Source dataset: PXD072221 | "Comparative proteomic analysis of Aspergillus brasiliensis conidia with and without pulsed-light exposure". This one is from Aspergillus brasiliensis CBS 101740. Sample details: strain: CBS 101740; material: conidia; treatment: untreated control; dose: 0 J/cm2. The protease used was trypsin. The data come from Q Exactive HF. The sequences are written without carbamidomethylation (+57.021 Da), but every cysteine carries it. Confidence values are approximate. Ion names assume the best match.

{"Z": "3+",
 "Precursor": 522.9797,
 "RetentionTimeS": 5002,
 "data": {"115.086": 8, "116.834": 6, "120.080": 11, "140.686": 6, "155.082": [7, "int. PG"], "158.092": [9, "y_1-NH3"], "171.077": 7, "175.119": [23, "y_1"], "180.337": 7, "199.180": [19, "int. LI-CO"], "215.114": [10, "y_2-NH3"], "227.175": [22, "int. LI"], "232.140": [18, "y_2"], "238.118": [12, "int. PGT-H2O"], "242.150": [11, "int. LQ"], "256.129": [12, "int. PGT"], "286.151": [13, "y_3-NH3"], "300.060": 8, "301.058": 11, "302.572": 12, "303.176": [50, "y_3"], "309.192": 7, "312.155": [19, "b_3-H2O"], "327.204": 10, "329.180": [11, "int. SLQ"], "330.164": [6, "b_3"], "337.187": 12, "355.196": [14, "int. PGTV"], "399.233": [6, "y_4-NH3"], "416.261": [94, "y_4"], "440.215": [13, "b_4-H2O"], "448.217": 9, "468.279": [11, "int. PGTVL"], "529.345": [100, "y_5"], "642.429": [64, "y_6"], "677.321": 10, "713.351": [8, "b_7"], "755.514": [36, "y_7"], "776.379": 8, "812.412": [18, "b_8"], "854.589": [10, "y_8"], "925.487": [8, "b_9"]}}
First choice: ESLQPGTVLILLAGR
Posterior probability: 0.99
PTMs: none
Calculated monoisotopic mass: 1565.9141 Da
Share of listed intensity explained: 83%
Bond coverage: 9 of 14
Neutral mass: 1565.917 Da
Order not shown by the fragments: E1-L3, Q4-T7